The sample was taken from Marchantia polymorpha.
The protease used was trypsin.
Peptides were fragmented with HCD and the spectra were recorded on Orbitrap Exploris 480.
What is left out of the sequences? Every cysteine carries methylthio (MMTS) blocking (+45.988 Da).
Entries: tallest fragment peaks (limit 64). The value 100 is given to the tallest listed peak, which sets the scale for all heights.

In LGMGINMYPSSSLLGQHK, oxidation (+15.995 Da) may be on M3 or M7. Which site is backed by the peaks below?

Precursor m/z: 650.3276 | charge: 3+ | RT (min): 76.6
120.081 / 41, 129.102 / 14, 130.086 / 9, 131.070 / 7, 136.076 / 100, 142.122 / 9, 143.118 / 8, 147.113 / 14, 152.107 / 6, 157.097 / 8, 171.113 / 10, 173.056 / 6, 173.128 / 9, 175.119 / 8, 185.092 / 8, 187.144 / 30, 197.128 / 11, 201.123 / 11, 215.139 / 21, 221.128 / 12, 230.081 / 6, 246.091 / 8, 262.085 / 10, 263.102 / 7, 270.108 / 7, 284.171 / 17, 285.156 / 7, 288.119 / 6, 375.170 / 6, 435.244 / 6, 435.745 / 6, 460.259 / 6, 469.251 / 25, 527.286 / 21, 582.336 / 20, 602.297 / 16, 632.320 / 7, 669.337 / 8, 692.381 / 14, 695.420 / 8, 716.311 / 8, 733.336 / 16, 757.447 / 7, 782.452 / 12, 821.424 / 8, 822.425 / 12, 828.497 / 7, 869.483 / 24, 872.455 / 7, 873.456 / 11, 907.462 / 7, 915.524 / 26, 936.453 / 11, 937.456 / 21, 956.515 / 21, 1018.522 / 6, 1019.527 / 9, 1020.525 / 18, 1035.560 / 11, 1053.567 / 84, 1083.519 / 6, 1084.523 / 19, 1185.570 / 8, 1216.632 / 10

The peptide is LGM(ox)GINMYPSSSLLGQHK; the site is M3. Putting the modification on M3 matches b4 at 375.170 and b6 at 602.297; putting it on M7 does not.

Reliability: 85%
Annotated peaks: 129.102 [y1-H2O], 130.086 [y1-NH3], 136.076 [imm(Y)], 143.118 [a2], 147.113 [y1], 157.097 [int. PS-CO], 171.113 [b2], 173.128 [int. SL-CO], 185.092 [int. PS], 201.123 [int. SL], 246.091 [int. NM], 262.085 [int. GM(ox)G], 284.171 [y2], 285.156 [int. GIN], 375.170 [b4], 435.244 [y8++], 435.745 [y8++ M+1], 469.251 [y4], 527.286 [y10++], 582.336 [y5], 602.297 [b6], 669.337 [b7-CH4SO], 695.420 [y6], 716.311 [b7-NH3], 733.336 [b7], 782.452 [y7], 869.483 [y8], 956.515 [y9], 1035.560 [y10-H2O], 1053.567 [y10], 1216.632 [y11]